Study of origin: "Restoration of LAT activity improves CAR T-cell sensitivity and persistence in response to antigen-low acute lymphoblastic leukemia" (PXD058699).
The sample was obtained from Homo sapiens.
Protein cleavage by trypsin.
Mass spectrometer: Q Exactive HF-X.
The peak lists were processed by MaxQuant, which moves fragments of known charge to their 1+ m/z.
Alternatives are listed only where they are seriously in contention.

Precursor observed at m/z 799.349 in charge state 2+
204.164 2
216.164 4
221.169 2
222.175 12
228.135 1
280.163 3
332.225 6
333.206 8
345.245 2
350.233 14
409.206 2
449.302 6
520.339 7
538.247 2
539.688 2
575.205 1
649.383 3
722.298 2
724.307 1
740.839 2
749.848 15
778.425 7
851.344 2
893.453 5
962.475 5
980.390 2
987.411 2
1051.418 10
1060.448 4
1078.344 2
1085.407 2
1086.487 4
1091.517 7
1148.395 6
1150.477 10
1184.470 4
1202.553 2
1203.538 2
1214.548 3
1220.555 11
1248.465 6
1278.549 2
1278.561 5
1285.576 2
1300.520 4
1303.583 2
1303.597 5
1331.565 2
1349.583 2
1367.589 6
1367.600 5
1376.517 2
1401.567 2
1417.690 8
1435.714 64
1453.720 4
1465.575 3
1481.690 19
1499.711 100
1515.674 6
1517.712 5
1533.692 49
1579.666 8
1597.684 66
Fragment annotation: 222.18 = y2+ +AK[Label:2H(4)]; 350.23 = y3+ +Q; 449.30 = y4+ +V; 520.34 = y5+ +A; 649.38 = y6+ +E; 778.43 = y7+ +E; 893.45 = y8+ +D; 1060.45 = y9+ +S[Phospho]; 1465.58 = y12+ +M[Oxidation]EE; 280.16 = b2+ +K[Label:2H(4)]M[Oxidation]; 409.21 = b3+ +E; 538.25 = b4+ +E; 539.69 = b8++; 575.21 = b9++ +A; 1248.47 = b10+ +V; 1376.52 = b11+ +Q; 204.16 = y2-H2O+; 332.23 = y3-H2O+; 333.21 = y3-NH3+; 962.48 = y9-H3PO4+; 1091.52 = y10-H3PO4+; 1220.56 = y11-H3PO4+; 1300.52 = y11-H2O+; 1367.59 = y12-H3PO4+; 1401.57 = y12-CH4SO+; 216.16 = b2-CH4SO+; 722.30 = b6-H3PO4+; 851.34 = b7-H3PO4+; 980.39 = b8-H3PO4+; 1051.42 = b9-H3PO4+; 1150.48 = b10-H3PO4+; 1184.47 = b10-CH4SO+; 1278.55 = b11-H3PO4+; 1349.58 = b12-H3PO4+; 1597.68 = precursor+
Candidates:
* K[Label:2H(4)]M[Oxidation]EES[Phospho]DEEAVQAK[Label:2H(4)] (99%)
Explained intensity: 41% | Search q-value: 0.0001 | From protein: Lysine-specific demethylase 2A (KDM2A, Q9Y2K7) | Protein's organism: Homo sapiens